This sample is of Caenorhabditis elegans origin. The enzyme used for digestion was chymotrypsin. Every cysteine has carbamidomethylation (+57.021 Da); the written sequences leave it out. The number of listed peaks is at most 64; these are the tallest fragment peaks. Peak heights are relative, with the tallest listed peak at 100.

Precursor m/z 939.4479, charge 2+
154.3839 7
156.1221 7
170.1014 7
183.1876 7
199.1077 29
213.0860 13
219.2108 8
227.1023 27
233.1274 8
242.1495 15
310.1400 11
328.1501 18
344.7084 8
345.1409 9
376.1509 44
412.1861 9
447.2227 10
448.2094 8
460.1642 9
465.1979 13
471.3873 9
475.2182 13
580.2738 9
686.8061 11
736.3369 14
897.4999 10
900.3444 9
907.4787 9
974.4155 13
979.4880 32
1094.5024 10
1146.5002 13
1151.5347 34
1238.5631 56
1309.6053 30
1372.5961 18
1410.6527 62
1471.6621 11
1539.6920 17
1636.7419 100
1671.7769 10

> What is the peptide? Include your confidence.
LQPETASGDVNRSEEVF [0.99]

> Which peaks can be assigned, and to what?
mz,ion
199.1077,internal PE-CO
227.1023,internal PE
242.1495,b2
310.1400,internal PET-H2O
328.1501,internal PET
979.4880,y8
1094.5024,y9
1151.5347,y10
1238.5631,y11
1309.6053,y12
1410.6527,y13
1539.6920,y14
1636.7419,y15

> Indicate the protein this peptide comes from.
Uncharacterized protein B0495.5 (B0495.5, Q09214), residues 179 to 195.

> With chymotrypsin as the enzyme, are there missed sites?
Yes, 1: after L1.

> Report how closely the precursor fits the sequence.
By calculation the m/z is 939.4474, which means an error of +0.5 ppm.

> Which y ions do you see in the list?
y8, y9, y10, y11, y12, y13, y14 and y15.